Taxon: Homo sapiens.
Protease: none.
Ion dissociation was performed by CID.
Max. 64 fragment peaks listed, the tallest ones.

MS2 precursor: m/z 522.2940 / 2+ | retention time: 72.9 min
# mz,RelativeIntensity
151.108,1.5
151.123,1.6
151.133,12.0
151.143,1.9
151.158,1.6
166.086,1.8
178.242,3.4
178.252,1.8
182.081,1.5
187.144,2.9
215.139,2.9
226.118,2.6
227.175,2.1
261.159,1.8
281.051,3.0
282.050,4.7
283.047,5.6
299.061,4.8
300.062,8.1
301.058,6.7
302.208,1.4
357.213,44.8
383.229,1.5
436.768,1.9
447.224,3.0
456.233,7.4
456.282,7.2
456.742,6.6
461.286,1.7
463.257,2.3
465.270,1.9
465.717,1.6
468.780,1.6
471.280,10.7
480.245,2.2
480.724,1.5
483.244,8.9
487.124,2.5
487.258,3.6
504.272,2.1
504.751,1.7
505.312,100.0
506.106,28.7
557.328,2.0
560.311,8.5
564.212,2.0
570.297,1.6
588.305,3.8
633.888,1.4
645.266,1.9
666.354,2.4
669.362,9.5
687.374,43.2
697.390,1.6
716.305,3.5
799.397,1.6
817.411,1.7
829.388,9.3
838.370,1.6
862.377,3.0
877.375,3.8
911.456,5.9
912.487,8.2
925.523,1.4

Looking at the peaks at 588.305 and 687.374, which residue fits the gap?
The match is valine (V): gap 99.069, residue mass 99.068.

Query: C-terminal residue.
Leucine or isoleucine (L/I)

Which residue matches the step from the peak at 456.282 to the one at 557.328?
They sit 101.046 apart, and that matches threonine (T) (residue mass 101.048).

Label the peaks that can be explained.
y(3)+ = 357.213, y(4)+ = 456.282, y(5)+ = 557.328, y(7)+ = 817.411, b(2)+ = 227.175, b(4)+ = 487.258, b(5)+ = 588.305, b(6)+ = 687.374, b(8)+ = 912.487, y(7)-H2O+ = 799.397, b(5)-H2O+ = 570.297, b(6)-H2O+ = 669.362, a(5)+ = 560.311

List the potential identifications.
IIMETVPQL, 99%

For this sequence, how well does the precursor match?
A theoretical m/z of 522.2939 puts the error at +0.2 ppm.

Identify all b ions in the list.
b2, b4, b5, b6 and b8.

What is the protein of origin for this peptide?
Dedicator of cytokinesis protein 7 (DOCK7, Q96N67), residues 1248 to 1256.

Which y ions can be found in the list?
y3, y4, y5 and y7.